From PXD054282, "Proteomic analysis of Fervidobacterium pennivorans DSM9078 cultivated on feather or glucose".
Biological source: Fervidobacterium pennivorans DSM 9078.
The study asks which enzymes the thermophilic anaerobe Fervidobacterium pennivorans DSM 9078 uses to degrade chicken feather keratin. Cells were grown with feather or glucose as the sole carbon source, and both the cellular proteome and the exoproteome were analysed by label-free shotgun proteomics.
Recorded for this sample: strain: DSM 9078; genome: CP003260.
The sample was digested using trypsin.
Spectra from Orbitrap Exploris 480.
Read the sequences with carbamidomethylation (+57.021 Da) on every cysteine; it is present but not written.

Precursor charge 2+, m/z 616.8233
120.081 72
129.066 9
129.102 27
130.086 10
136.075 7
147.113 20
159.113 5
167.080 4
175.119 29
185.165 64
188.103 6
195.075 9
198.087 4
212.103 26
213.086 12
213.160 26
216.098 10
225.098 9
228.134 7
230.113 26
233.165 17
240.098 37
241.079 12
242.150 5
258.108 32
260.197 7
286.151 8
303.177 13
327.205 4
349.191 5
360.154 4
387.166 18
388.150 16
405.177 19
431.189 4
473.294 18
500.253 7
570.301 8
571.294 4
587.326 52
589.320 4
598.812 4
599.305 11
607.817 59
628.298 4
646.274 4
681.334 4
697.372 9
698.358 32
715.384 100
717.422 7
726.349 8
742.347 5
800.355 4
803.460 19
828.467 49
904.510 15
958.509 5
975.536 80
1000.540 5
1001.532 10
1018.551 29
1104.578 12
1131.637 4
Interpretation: QEFIQNGIQR
P(correct): 0.99
Alternative assignments: none
Modifications: none
Calculated mass: 1231.6309 Da
Precursor mass error: +0.9 ppm
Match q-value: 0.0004
Taxon: Fervidobacterium pennivorans
Observed mass: 1231.632 Da
Fragment matches:
120.081 72 immonium F
129.066 9 n/a
129.102 27 n/a
130.086 10 n/a
136.075 7 n/a
147.113 20 n/a
159.113 5 n/a
167.080 4 n/a
175.119 29 y1
185.165 64 n/a
188.103 6 n/a
195.075 9 n/a
198.087 4 n/a
212.103 26 n/a
213.086 12 n/a
213.160 26 n/a
216.098 10 n/a
225.098 9 n/a
228.134 7 n/a
230.113 26 a2
233.165 17 n/a
240.098 37 b2-H2O
241.079 12 b2-NH3
242.150 5 int. IQ
258.108 32 b2
260.197 7 n/a
286.151 8 y2-NH3
303.177 13 y2
327.205 4 n/a
349.191 5 n/a
360.154 4 n/a
387.166 18 b3-H2O
388.150 16 b3-NH3
405.177 19 b3
431.189 4 n/a
473.294 18 n/a
500.253 7 b4-H2O
570.301 8 y5-NH3
571.294 4 n/a
587.326 52 y5
589.320 4 n/a
598.812 4 n/a
599.305 11 n/a
607.817 59 precursor-H2O^2
628.298 4 n/a
646.274 4 n/a
681.334 4 n/a
697.372 9 n/a
698.358 32 y6-NH3
715.384 100 y6
717.422 7 n/a
726.349 8 n/a
742.347 5 b6-H2O
800.355 4 b7-NH3
803.460 19 n/a
828.467 49 y7
904.510 15 n/a
958.509 5 y8-NH3
975.536 80 y8
1000.540 5 n/a
1001.532 10 n/a
1018.551 29 n/a
1104.578 12 y9
1131.637 4 n/a
Probable co-eluting peptide: VLNTSSQQILK (2+), giving y1 147.11, b2 213.16, y2 260.20, b3 327.21, y7 803.46, y8 904.51, y9 1018.55, y10 1131.64